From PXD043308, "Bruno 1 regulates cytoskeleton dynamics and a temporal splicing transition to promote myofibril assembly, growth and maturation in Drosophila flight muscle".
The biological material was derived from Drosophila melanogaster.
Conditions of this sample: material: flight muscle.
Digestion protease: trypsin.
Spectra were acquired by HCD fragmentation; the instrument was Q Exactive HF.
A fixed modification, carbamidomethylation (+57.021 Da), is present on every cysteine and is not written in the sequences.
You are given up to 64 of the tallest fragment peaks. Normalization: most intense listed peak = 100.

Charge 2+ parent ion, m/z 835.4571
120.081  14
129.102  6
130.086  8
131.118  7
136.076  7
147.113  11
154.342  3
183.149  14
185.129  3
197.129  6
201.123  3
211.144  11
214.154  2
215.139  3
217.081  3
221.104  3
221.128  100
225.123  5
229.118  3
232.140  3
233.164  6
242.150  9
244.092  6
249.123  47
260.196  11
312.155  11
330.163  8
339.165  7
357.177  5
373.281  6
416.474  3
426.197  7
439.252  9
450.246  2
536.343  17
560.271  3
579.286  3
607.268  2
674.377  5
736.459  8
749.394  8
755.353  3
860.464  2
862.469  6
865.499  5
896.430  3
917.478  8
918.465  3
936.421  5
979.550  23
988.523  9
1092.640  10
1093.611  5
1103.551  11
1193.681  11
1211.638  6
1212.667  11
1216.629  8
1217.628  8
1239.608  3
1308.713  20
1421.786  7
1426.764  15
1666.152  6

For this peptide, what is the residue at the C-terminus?
K, that is, lysine.

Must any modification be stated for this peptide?
No modification to report.

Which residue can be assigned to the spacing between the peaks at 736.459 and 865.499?
Spacing 129.040 -> glutamate (E), residue mass 129.043.

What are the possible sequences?
TFIDTINESIYIIK - 99%

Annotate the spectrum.
120.08: imm(F), 129.10: y1-H2O, 130.09: y1-NH3, 136.08: imm(Y), 147.11: y1, 197.13: int TI-H2O, 201.12: int SI, 215.14: int TI, 217.08: int DT, 221.13: a2, 229.12: int ID, 244.09: int NE, 249.12: b2, 260.20: y2, 312.16: int IDT-H2O, 330.16: int IDT, 339.17: int INE-H2O, 357.18: int INE, 373.28: y3, 536.34: y4, 560.27: b5-H2O, 736.46: y6, 865.50: y7, 979.55: y8, 1193.68: y10, 1308.71: y11, 1421.79: y12

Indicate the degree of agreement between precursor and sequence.
The m/z calculates to 835.4560, so the error is +1.3 ppm.

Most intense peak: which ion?
m/z 221.128: a2, the first 2 residues (TF), charge 1+, minus CO.

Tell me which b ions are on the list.
b2.

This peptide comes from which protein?
ORF (ORF, Q8I7Q1), residues 336 to 349.